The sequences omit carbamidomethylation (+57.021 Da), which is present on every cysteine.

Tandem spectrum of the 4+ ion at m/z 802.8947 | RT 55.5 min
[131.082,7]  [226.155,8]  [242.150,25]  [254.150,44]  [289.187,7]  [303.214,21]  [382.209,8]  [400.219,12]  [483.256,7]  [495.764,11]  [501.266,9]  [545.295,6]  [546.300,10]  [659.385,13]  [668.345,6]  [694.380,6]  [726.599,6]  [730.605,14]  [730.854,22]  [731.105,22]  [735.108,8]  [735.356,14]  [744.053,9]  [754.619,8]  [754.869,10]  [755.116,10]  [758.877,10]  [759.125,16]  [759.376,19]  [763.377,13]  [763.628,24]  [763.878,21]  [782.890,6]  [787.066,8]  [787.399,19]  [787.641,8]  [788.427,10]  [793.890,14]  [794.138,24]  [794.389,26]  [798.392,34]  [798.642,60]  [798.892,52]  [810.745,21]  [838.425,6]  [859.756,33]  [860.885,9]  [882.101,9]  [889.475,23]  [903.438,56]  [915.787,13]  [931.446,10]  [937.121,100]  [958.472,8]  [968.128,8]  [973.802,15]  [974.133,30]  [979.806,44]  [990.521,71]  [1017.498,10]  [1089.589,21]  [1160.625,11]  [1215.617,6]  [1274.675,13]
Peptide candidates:
  GTLQTMM[Oxidation]AENIRDNTELNAVTTELQDRK (0.65)
  GTLQTM[Oxidation]MAENIRDNTELNAVTTELQDRK (0.30)
Too few site-determining ions to place the modification firmly.
Source protein: Chromosome condensation protein dpy-27 (dpy-27, P48996)
Taxon: Caenorhabditis elegans
Measured neutral mass: 3207.550 Da
Annotation for the leading candidate: 131.082 is a2; 242.150 is internal LQ; 254.150 is b3-H2O; 303.214 is y2; 382.209 is b4-H2O; 400.219 is b4; 483.256 is b5-H2O; 495.764 is y8++; 501.266 is b5; 545.295 is y9++; 546.300 is y4; 659.385 is y5; 668.345 is y17+++; 694.380 is y12++; 735.108 is y25++++; 735.356 is y25++++ isotope; 744.053 is y19+++; 763.377 is y26++++; 763.628 is y26++++ isotope; 763.878 is y26++++ 2nd isotope; 787.066 is y20+++; 787.399 is y20+++ isotope; 788.427 is y6; 798.392 is precursor-H2O++++; 798.642 is precursor-NH3++++; 798.892 is precursor-NH3++++ isotope; 810.745 is y21+++; 859.756 is y22+++; 889.475 is y7; 903.438 is y23+++; 937.121 is y24+++; 979.806 is y25+++; 990.521 is y8; 1017.498 is y26+++; 1089.589 is y9; 1160.625 is y10; 1215.617 is y21++; 1274.675 is y11

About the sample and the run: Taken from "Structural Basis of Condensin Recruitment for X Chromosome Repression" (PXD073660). Sample: Caenorhabditis elegans. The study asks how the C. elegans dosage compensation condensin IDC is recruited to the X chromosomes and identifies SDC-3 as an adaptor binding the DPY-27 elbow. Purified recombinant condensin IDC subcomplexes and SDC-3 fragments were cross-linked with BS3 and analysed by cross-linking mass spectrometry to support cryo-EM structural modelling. Sample details: treatment: BS3 cross-linking; dose: 0.5 mM BS3; extract: in-gel trypsin digest of cross-linked bands. The proteins were cleaved with trypsin. Instrument = Orbitrap Ascend.